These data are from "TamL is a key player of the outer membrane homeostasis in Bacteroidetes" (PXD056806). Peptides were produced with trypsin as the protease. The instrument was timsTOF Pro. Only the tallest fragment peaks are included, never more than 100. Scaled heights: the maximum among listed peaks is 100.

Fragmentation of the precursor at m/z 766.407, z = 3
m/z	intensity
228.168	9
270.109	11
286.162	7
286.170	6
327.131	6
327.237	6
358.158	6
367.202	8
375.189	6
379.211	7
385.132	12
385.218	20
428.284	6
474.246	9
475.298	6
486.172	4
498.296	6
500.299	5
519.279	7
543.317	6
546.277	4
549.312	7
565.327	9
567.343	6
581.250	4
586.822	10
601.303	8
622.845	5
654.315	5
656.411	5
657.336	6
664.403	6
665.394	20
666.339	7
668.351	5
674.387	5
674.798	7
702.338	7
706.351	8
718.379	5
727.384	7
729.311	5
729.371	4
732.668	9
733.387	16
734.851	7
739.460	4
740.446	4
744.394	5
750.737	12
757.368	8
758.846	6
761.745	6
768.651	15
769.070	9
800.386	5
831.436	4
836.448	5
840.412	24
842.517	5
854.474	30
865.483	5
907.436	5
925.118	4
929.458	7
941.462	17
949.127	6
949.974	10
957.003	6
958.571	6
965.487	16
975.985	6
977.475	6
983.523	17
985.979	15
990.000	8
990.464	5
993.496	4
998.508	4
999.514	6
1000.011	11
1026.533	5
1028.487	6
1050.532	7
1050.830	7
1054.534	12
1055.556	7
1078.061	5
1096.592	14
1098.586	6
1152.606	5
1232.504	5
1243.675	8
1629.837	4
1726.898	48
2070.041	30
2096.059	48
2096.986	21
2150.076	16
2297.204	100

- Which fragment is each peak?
  2297.204 p; 1726.898 y15; 854.474 y7; 2070.041 y18; 840.412 b8; 385.218 y3; 983.523 y8; 941.462 b9; 965.487 y8-H2O; 985.979 y17++; 1096.592 y9; 1054.534 b10; 385.132 DPGD internal; 270.109 DPG internal; 228.168 b2; 1243.675 y10; 601.303 b11++; 367.202 y3-H2O; 286.162 b5++; 498.296 y4; 957.003 b17++; 977.475 y17-NH3++; 327.237 b3; 358.158 LED internal; 668.351 b6; 1026.533 y18-H2O++; 836.448 y7-H2O; 739.460 y6; 1629.837 y14

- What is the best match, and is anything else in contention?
  - VKVEDPGDTLFLEDQLIHTK: firm

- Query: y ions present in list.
  y3, y4, y6, y7, y8, y9, y10, y14, y15, y17 and y18.

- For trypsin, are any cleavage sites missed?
  Uncut after K2; total 1.

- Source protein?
  DNA-directed RNA polymerase subunit beta' (rpoC, A5FIJ4), residues 1270 to 1289.

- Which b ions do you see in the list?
  b2, b3, b5, b6, b8, b9, b10, b11 and b17.